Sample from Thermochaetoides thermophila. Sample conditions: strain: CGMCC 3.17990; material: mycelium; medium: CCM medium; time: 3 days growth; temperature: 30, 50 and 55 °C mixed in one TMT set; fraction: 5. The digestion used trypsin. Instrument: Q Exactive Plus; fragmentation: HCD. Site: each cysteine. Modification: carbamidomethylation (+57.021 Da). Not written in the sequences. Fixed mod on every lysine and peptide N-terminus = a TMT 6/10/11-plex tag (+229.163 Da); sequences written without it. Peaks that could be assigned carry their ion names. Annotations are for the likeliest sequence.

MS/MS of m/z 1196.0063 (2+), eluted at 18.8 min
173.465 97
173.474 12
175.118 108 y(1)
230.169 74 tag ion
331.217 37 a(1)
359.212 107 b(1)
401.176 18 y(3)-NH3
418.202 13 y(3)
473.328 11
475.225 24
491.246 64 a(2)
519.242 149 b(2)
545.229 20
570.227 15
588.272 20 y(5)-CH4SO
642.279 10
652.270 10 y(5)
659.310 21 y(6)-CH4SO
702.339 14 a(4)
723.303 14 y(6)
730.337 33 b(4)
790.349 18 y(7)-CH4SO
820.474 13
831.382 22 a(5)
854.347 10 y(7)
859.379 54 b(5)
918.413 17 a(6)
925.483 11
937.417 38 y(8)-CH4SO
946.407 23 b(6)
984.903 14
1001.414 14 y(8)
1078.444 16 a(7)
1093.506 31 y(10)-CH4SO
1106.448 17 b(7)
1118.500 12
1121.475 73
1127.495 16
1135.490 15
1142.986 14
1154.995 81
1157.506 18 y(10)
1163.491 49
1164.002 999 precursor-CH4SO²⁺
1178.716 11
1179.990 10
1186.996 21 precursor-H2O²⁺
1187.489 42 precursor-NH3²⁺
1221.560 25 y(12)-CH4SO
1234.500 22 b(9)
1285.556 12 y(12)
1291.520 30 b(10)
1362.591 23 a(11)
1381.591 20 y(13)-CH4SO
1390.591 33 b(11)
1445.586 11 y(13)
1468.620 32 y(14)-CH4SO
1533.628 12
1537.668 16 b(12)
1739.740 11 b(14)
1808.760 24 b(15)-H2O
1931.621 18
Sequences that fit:
* ECPNESCGAGVFMASM[+15.9949]QDR [99%]
Chemical formula: C92[13C]4H152N27[15N]O35S4
Matched intensity: 81%
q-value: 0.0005
Protein match: 40S ribosomal protein S27a-like protein (CTHT_0018840, G0S2X5)
Residues: 120-138
Taxon: Chaetomium thermophilum
Precursor neutral mass: 2389.998 Da